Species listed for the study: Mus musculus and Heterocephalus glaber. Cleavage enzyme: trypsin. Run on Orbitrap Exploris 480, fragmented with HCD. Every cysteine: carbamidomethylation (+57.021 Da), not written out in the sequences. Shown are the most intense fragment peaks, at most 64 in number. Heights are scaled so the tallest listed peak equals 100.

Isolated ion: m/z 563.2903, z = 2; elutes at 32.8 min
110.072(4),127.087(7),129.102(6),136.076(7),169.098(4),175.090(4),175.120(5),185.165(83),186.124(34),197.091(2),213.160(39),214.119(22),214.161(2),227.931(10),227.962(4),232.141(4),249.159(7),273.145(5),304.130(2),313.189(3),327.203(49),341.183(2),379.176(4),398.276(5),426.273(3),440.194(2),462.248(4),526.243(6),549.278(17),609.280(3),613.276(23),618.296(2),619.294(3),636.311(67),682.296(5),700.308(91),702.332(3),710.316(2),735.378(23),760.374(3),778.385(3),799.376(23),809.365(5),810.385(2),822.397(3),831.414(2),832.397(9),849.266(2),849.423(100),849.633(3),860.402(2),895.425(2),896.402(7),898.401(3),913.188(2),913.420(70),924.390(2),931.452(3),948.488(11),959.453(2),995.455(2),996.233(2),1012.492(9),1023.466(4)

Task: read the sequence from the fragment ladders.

Given a precursor m/z of 563.2903 and a charge of 2+, the neutral mass equals 1124.566 Da.

y ladder from the C-terminus, baseline water + proton = 19.018:
y1 175.120: +156.102 = R
y2 232.141: +57.021 = G
y3 379.176: +147.035 = M(+15.99)
y4 526.243: +147.067 = F
y5 613.276: +87.033 = S
y6 700.308: +87.032 = S
y7 799.376: +99.068 = V
y8 913.420: +114.044 = N
y9 1012.492: +99.072 = V
Between the last y ion and the whole peptide (MH+): 113.08 = L/I

The b series goes from the N-terminus, and its starting value is a proton (1.007):
b2 213.160: +212.153 = perhaps L/I + V (order unknown)
b3 327.203: +114.043 = N
b4 426.273: +99.070 = V

The peptide that matches is IVNVSSFM[+15.9949]GR, with a calculated mass of 1124.565 Da. Caveat: nothing in these steps tells L from I.

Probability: 99%
Annotated peaks: 175.120 -> y1 | 232.141 -> y2 | 379.176 -> y3 | 526.243 -> y4 | 613.276 -> y5 | 700.308 -> y6 | 799.376 -> y7 | 913.420 -> y8 | 1012.492 -> y9 | 213.160 -> b2 | 327.203 -> b3 | 426.273 -> b4 | 462.248 -> y4-CH4SO | 549.278 -> y5-CH4SO | 636.311 -> y6-CH4SO | 682.296 -> y6-H2O | 735.378 -> y7-CH4SO | 849.423 -> y8-CH4SO | 896.402 -> y8-NH3 | 948.488 -> y9-CH4SO | 995.455 -> y9-NH3 | 185.165 -> a2 | 398.276 -> a4 | 186.124 -> internal VN-CO | 214.119 -> internal VN | 313.189 -> internal VNV